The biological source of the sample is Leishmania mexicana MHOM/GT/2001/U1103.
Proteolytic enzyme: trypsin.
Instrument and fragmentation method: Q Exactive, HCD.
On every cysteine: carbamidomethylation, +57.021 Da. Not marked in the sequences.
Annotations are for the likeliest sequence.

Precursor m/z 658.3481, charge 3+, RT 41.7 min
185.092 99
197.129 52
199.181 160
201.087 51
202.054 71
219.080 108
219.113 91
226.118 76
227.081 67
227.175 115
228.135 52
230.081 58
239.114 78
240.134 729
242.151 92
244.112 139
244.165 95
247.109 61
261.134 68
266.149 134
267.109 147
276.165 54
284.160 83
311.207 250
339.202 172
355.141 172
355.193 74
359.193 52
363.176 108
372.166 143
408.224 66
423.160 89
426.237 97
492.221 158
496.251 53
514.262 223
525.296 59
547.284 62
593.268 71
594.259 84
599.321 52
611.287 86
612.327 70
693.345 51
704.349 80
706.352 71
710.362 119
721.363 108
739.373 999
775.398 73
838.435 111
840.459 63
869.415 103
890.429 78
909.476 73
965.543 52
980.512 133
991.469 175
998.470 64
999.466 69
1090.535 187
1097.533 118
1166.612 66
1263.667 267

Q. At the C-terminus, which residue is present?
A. K, that is, lysine.

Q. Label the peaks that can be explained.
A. [(240.13, "internal-PAA"), (242.15, "internal-AAV"), (244.11, "b2"), (266.15, "internal-VPS-H2O"), (284.16, "internal-VPS"), (339.20, "internal-PAAV"), (355.14, "b3-NH3"), (359.19, "y3-H2O"), (363.18, "internal-PQH"), (372.17, "b3"), (426.24, "internal-PSVAA"), (492.22, "internal-PQHE"), (496.25, "y4-H2O"), (514.26, "y4"), (593.27, "internal-PQHET"), (594.26, "b6-NH3"), (611.29, "b6"), (710.36, "b7"), (721.36, "y6-H2O"), (739.37, "y6"), (838.44, "y7"), (909.48, "y8"), (980.51, "y9"), (1166.61, "y11"), (1263.67, "y12")]

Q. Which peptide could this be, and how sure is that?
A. WGQPAAVPSVAAVPQHETK, 99%

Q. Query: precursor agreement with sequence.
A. Computed m/z 658.3462, giving +2.9 ppm error.